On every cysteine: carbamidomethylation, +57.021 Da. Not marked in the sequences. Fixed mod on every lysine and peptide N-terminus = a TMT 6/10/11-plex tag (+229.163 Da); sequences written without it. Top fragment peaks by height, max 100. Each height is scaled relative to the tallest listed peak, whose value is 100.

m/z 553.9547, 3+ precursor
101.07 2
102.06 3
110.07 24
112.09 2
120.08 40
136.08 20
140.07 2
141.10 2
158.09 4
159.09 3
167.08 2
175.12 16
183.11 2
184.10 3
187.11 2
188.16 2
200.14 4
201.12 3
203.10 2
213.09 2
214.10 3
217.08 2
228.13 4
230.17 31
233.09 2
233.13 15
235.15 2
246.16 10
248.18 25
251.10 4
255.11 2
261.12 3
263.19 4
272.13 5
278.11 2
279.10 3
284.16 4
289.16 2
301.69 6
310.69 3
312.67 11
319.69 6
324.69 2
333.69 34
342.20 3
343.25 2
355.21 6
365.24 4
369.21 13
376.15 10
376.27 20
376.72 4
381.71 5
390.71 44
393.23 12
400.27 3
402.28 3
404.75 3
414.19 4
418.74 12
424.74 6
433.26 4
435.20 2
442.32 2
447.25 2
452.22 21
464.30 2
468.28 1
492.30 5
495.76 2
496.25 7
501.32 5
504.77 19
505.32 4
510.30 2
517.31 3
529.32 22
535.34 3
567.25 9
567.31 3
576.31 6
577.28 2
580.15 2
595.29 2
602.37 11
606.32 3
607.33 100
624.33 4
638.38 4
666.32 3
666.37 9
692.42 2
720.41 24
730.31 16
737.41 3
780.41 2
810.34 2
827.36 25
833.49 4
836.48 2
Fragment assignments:
| m/z | ion |
|---|---|
| 112.09 | Imm-R-NH3 |
| 136.08 | Imm-Y |
| 158.09 | y1-NH3 |
| 175.12 | y1 |
| 230.17 | tag ion |
| 272.13 | y2-NH3 |
| 289.16 | y2 |
| 365.24 | a1 |
| 376.15 | PYD internal |
| 393.23 | b1 |
| 414.19 | y6^2+ |
| 435.20 | y3-NH3 |
| 452.22 | y3 |
| 464.30 | a2 |
| 492.30 | b2 |
| 567.25 | y4 |
| 607.33 | b3 |
| 692.42 | a4 |
| 720.41 | b4 |
| 730.31 | y5 |
| 810.34 | y6-NH3 |
| 827.36 | y6 |
| 833.49 | b5 |
Proposed sequence: YVDILPYDYNR
ID confidence: 99%
Alternative assignments: -
Mods: only the fixed ones | Chemical formula: C75[13C]4H115N16[15N]O22 | Calculated mass: 1658.8507 Da | Matched intensity: 39% | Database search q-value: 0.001 | Precursor neutral mass: 1658.842 Da | Residues whose order the peaks leave open: none

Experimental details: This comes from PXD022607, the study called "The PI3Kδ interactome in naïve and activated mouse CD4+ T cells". Organism of origin: Mus musculus. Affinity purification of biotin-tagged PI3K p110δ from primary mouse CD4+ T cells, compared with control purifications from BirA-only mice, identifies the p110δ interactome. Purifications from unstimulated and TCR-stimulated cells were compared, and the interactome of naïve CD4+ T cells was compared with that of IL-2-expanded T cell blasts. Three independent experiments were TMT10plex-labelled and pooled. Conditions of this sample: material: CD4+ T cell blasts; extract: streptavidin affinity purification; mixed: p110δ-AviTag vs control pull-down, unstimulated vs TCR-stimulated. Proteins were proteolysed with trypsin. The mass spectrometer used was Q Exactive Plus, with HCD as the fragmentation method.